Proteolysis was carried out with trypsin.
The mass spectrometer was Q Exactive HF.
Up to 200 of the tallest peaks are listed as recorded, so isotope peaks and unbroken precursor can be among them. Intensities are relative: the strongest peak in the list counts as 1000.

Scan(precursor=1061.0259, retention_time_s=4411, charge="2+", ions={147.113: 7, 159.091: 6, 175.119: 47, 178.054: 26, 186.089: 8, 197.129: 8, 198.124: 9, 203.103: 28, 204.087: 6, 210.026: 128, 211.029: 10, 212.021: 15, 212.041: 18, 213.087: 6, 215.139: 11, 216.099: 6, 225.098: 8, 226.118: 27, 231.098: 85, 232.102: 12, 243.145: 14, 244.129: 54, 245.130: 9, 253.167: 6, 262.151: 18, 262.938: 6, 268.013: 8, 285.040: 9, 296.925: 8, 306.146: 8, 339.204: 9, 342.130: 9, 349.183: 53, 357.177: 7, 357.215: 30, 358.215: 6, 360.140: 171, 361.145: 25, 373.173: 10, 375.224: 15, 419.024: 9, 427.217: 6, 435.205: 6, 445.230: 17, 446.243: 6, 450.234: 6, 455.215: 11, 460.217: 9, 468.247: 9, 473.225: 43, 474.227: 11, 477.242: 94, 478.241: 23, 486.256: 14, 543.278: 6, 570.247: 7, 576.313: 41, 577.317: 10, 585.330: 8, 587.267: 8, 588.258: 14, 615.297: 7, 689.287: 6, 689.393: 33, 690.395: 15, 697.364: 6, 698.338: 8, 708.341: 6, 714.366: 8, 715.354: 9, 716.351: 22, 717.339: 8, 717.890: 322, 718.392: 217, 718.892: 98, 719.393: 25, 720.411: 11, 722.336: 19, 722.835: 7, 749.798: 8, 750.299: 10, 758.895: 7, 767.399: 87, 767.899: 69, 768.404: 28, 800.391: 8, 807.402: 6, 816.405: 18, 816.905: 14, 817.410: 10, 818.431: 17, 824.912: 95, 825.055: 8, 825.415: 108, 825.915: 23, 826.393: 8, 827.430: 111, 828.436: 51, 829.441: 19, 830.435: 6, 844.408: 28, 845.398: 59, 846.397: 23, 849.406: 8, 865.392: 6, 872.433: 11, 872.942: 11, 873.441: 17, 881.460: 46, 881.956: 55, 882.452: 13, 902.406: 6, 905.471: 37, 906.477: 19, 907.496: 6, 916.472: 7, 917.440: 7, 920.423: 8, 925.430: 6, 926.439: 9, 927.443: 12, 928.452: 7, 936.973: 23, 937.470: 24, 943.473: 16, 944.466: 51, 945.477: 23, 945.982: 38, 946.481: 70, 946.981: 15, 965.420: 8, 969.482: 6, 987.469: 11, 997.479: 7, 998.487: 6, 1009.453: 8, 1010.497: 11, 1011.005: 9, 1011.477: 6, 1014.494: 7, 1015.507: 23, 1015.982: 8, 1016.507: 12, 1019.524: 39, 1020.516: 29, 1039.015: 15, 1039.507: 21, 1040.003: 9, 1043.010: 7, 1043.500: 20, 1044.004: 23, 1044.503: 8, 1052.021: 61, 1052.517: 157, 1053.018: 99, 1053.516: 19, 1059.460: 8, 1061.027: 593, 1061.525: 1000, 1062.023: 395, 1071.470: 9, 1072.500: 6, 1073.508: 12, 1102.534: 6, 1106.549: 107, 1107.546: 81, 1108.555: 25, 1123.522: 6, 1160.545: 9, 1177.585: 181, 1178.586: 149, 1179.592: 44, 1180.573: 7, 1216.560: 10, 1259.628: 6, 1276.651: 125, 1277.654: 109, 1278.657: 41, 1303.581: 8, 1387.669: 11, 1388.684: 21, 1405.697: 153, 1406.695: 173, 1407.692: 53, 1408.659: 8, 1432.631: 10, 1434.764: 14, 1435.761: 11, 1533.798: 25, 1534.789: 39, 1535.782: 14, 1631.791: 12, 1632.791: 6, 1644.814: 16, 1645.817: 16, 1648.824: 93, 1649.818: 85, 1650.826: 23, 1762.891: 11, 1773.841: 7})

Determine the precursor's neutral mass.
Take the m/z, subtract 1.00728, multiply what remains by 2, and you get 2120.037 Da.

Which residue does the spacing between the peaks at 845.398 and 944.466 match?
The interval measures 99.068 and matches valine (V), residue mass 99.068.

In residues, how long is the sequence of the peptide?
19 residues in total.

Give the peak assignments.
175.119: y1 +R
262.151: y2 +S
349.183: y3 +S
477.242: y4 +Q
576.313: y5 +V
689.393: y6 +L
818.431: y7 +E
905.471: y8 +S
1019.524: y9 +N
1106.549: y10 +S
1177.585: y11 +A
1276.651: y12 +V
1405.697: y13 +E
1533.798: y14 +K
767.399: y14^2+
1648.824: y15 +N(deam)
824.912: y15^2+
881.460: y16^2+ +L
945.982: y17^2+ +E
1010.497: y18^2+ +E
231.098: b2 +TE
360.140: b3 +E
473.225: b4 +L
588.258: b5 +N(deam)
716.351: b6 +K
845.398: b7 +E
944.466: b8 +V
1015.507: b9 +A
1102.534: b10 +S
1216.560: b11 +N
1303.581: b12 +S
1432.631: b13 +E
1644.814: b15 +LV
460.217: y4-NH3
1160.545: y11-NH3
1259.628: y12-NH3
1387.669: y13-H2O
1388.684: y13-NH3
758.895: y14-NH3^2+
1631.791: y15-NH3
816.405: y15-NH3^2+
872.433: y16-H2O^2+
936.973: y17-H2O^2+
213.087: b2-H2O
342.130: b3-H2O
455.215: b4-H2O
570.247: b5-H2O
698.338: b6-H2O
926.439: b8-H2O
927.443: b8-NH3
997.479: b9-H2O
203.103: a2
445.230: a4
1052.021: precursor-H2O^2+
1052.517: precursor-NH3^2+
1061.027: precursor^2+
216.099: internal QS
244.129: internal N(deam)K
357.215: internal LN(deam)K
373.173: internal N(deam)KE
486.256: internal ELN(deam)K
232.102: b2 isotope
245.130: internal N(deam)K isotope
358.215: internal LN(deam)K isotope
361.145: b3 isotope
474.227: b4 isotope
478.241: y4 isotope
577.317: y5 isotope
690.395: y6 isotope
767.899: y14^2+ isotope
768.404: y14^2+ 2nd isotope
816.905: y15-NH3^2+ isotope
817.410: y15-NH3^2+ 2nd isotope
825.415: y15^2+ isotope
825.915: y15^2+ 2nd isotope
846.397: b7 isotope
872.942: y16-H2O^2+ isotope
873.441: y16-H2O^2+ 2nd isotope
881.956: y16^2+ isotope
882.452: y16^2+ 2nd isotope
906.477: y8 isotope
928.452: b8-NH3 isotope
937.470: y17-H2O^2+ isotope
945.477: b8 isotope
946.481: y17^2+ isotope
946.981: y17^2+ 2nd isotope
998.487: b9-H2O isotope
1011.005: y18^2+ isotope
1016.507: b9 isotope
1053.018: precursor-NH3^2+ isotope
1053.516: precursor-NH3^2+ 2nd isotope
1061.525: precursor^2+ isotope
1062.023: precursor^2+ 2nd isotope
1107.546: y10 isotope
1108.555: y10 2nd isotope
1178.586: y11 isotope
1179.592: y11 2nd isotope
1277.654: y12 isotope
1278.657: y12 2nd isotope
1406.695: y13 isotope
1407.692: y13 2nd isotope
1534.789: y14 isotope
1535.782: y14 2nd isotope
1632.791: y15-NH3 isotope
1645.817: b15 isotope
1649.818: y15 isotope
1650.826: y15 2nd isotope

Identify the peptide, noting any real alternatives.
{"TEELN(deam)KEVASNSELVQSSR": "probable, 90%"}

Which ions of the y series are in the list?
y1, y2, y3, y4, y5, y6, y7, y8, y9, y10, y11, y12, y13, y14, y15, y16, y17 and y18.